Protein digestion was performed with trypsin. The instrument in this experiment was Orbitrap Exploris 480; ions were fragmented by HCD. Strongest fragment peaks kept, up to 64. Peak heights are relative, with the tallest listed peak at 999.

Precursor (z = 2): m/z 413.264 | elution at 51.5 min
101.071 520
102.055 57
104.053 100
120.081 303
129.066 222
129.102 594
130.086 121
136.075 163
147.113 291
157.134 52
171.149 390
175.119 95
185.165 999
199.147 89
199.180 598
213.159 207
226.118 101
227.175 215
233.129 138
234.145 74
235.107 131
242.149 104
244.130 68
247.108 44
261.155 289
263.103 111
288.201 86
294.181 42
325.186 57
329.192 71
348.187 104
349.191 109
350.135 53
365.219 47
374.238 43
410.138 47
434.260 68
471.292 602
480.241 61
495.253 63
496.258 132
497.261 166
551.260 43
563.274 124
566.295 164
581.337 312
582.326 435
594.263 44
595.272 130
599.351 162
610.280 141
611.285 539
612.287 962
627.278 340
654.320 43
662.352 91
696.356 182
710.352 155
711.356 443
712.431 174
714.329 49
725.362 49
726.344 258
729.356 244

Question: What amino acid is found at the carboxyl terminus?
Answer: It is lysine (K).

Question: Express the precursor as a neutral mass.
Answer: Neutral mass: 824.513 Da; formula: (m/z − 1.00728) × 2.

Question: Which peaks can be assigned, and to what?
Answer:
ion	m/z
y4	471.29
a2	199.18
y1-H2O	129.10
Q immonium	101.07
y5-NH3	582.33
y1	147.11
y2	261.16
b2	227.18
y6	712.43
y5	599.35
y1-NH3	130.09
y2-NH3	244.13
internal-PLN	325.19
y3	374.24

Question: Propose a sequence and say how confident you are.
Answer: ILQPLNK
Probability: 99%

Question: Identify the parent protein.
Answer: Rhizobium iron regulator (rirA, Q1ML82, Rhizobium johnstonii), residues 44 to 50 (not unique: other genes encoding it, 4).